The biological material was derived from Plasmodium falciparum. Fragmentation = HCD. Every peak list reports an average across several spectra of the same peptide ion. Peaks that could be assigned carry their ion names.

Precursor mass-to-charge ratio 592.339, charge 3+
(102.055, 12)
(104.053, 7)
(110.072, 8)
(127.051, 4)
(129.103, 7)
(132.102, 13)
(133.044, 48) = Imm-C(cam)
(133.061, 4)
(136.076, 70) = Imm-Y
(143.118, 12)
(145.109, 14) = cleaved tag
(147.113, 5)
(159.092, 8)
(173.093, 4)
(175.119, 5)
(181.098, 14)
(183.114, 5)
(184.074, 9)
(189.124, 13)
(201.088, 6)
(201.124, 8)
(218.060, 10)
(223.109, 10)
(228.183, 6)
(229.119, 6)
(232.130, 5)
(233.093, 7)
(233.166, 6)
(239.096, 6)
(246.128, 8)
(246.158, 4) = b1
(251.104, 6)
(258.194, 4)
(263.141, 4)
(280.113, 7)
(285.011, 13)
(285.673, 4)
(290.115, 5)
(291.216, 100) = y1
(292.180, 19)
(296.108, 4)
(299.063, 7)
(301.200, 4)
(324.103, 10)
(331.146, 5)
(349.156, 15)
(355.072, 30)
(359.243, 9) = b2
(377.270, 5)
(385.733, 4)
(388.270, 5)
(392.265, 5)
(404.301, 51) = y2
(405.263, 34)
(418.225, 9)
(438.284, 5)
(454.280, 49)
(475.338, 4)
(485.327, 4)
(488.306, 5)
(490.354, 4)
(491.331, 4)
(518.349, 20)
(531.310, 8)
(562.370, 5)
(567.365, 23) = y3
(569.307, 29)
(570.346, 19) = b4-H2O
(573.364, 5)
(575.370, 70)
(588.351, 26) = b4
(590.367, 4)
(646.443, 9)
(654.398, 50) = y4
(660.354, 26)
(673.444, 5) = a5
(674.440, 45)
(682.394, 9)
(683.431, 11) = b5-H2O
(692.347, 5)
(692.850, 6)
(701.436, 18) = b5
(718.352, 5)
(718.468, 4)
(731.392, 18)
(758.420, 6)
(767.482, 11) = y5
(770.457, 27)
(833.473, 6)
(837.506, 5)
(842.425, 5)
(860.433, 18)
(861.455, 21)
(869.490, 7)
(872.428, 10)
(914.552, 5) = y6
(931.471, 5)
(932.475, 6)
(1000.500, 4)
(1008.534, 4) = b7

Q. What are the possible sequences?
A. [+144.1021]-TIQTLC[+57.0215]FLSYLK[+144.1021]
Probability correct: 0.99

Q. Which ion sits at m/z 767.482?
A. The annotation at m/z 767.482 is y5, which stands for the last 5 residues (LSYLK), charge 1+.

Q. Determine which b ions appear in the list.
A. b1, b2, b4, b5 and b7.

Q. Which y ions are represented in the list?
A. y1, y2, y3, y4, y5 and y6.